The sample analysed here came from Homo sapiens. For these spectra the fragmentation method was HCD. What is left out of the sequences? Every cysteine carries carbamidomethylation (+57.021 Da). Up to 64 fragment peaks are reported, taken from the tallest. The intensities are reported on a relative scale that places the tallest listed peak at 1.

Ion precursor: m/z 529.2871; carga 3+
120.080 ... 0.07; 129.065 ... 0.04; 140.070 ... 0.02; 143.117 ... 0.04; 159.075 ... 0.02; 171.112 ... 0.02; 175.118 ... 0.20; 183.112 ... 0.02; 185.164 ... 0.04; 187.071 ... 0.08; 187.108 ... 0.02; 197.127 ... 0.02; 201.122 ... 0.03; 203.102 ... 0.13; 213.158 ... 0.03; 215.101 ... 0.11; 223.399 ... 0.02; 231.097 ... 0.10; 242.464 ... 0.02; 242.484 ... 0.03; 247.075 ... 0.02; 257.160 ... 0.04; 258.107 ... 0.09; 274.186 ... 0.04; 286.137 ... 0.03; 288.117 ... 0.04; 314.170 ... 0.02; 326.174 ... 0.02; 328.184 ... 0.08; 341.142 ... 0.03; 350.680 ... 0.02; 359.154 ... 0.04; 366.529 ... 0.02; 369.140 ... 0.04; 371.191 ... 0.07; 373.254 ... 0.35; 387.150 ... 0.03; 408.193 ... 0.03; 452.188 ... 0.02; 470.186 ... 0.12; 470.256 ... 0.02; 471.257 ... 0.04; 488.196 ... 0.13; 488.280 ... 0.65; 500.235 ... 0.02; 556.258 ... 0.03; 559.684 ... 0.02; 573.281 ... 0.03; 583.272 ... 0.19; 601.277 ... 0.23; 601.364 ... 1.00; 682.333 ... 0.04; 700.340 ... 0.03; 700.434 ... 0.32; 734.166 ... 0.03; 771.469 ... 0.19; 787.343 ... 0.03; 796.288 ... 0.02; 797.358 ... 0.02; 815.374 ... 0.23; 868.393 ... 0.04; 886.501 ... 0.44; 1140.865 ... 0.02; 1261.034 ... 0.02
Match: TEGAELVDAVLDVVR
Confidence: 99%
Next best: -
Calculated monoisotopic mass: 1584.8359 Da
Precursor error: +2.2 ppm
Cleavages seen: 13 of 14
Measured neutral mass: 1584.839 Da
Order taken from the database: T1-E2
What each peak is: y1+ (175.118); y2+ (274.186); y3+ (373.254); y4+ (488.280); y5+ (601.364); y6+ (700.434); y7+ (771.469); y8+ (886.501); b2+ (231.097); b3+ (288.117); b4+ (359.154); b5+ (488.196); b6+ (601.277); b8+ (815.374); y2-NH3+ (257.160); y4-NH3+ (471.257); b4-H2O+ (341.142); b5-H2O+ (470.186); b6-H2O+ (583.272); b7-H2O+ (682.333); b8-H2O+ (797.358); b9-H2O+ (868.393); a2+ (203.102); a6+ (573.281); int. GA (129.065); int. AV-CO (143.117); int. EG-CO (159.075); int. AV (171.112); int. LV-CO (185.164); int. EG (187.071); int. VD-CO (187.108); int. LV (213.158); int. VD (215.101); int. EGA (258.107); int. VDA (286.137); int. AEL (314.170); int. LVD (328.184); int. GAEL (371.191); int. EGAE (387.150)